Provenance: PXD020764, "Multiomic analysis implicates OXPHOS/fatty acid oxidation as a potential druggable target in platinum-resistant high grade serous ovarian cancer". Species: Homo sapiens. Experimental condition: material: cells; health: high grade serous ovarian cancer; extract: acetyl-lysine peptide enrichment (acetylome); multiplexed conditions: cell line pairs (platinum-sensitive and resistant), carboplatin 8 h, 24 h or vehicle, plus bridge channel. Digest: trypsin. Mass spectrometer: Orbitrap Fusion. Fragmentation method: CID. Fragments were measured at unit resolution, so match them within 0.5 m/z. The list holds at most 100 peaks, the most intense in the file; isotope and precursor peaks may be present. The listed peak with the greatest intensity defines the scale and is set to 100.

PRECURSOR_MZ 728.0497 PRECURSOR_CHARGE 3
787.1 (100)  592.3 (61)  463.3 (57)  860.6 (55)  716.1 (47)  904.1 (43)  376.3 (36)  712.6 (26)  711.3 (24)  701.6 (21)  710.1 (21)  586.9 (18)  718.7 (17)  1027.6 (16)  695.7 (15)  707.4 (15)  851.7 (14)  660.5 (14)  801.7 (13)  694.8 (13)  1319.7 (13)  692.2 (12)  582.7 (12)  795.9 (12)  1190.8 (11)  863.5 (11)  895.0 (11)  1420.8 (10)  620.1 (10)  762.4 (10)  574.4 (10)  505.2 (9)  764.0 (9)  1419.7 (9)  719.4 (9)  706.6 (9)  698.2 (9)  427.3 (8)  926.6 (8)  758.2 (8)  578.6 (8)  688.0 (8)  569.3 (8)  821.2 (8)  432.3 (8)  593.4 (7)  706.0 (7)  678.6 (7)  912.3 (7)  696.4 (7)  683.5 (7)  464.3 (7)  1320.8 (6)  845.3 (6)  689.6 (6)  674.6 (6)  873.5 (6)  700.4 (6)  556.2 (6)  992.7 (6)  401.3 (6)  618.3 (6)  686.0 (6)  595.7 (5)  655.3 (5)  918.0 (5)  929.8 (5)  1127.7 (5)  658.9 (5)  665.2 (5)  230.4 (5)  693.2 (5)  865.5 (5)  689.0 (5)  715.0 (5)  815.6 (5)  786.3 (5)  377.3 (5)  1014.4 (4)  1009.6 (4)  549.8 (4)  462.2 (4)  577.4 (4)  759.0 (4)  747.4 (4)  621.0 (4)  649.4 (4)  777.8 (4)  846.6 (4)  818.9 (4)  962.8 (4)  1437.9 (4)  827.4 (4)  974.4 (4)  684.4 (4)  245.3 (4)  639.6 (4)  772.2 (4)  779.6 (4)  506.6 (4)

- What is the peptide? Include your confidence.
  [+229.1629]-YALYDATYETK[+42.0106]ESK[+229.1629]
Estimated confidence: 99%

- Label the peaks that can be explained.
  y1	376.3
y1 isotope	377.3
y2	463.3
y3-H2O	574.4
b3	577.4
y7²⁺	578.6
b8-H2O²⁺	586.9
y3	592.3
y3 isotope	593.4
y8-H2O²⁺	620.1
b9²⁺	660.5
b10²⁺	711.3
y4	762.4
b11-H2O²⁺	787.1
b11²⁺	795.9
y5	863.5
b13-H2O²⁺	895.0
b13²⁺	904.1
b6	926.6
y6	992.7
b7	1027.6
b8	1190.8
b9	1319.7
b9 isotope	1320.8
b10	1420.8

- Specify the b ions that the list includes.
  b3, b6, b7, b8, b9, b10, b11 and b13.

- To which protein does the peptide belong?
  Cofilin-1 (CFL1, P23528), residues 82 to 95 (other genes whose proteins hold it: 1).

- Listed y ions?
  y1, y2, y3, y4, y5, y6 and y7.

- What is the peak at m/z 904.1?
  Assignment for m/z 904.1: b13²⁺, i.e. the first 13 residues (YALYDATYETKES), charge 2+.